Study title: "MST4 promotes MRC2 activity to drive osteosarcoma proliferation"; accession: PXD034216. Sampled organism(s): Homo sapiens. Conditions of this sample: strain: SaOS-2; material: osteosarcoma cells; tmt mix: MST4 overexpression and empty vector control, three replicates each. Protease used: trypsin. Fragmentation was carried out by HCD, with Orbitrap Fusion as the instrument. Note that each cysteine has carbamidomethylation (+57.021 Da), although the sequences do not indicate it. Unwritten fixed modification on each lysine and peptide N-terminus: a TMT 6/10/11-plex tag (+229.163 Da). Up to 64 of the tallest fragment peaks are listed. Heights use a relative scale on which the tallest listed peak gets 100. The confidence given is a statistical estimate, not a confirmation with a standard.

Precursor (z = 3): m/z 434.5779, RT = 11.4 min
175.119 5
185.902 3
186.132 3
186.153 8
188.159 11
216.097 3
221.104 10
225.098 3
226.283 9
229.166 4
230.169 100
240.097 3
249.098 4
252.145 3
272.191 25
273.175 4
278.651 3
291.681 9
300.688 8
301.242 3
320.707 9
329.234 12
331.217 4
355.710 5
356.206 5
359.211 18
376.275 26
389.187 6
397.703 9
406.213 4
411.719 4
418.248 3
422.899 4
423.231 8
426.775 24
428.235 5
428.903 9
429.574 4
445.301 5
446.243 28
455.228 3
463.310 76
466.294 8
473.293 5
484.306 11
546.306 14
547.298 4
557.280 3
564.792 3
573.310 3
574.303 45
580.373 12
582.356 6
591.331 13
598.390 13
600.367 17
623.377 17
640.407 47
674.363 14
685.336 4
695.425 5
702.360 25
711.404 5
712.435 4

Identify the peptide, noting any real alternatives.
ESQQHSK, probability 99%

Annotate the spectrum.
SQ internal at 216.097, HS internal at 225.098, tag ion at 230.169, y3-H2O++ at 291.681, y3++ at 300.688, a1+ at 331.217, y4-H2O++ at 355.710, y4-NH3++ at 356.206, b1+ at 359.211, y1+ at 376.275, a2+ at 418.248, b2-H2O+ at 428.235, precursor-NH3+++ at 428.903, y2-H2O+ at 445.301, b2+ at 446.243, y2+ at 463.310, a3+ at 546.306, b3-NH3+ at 557.280, b3+ at 574.303, y3-H2O+ at 582.356, y3+ at 600.367, a4+ at 674.363, b4-NH3+ at 685.336, b4+ at 702.360, y4-NH3+ at 711.404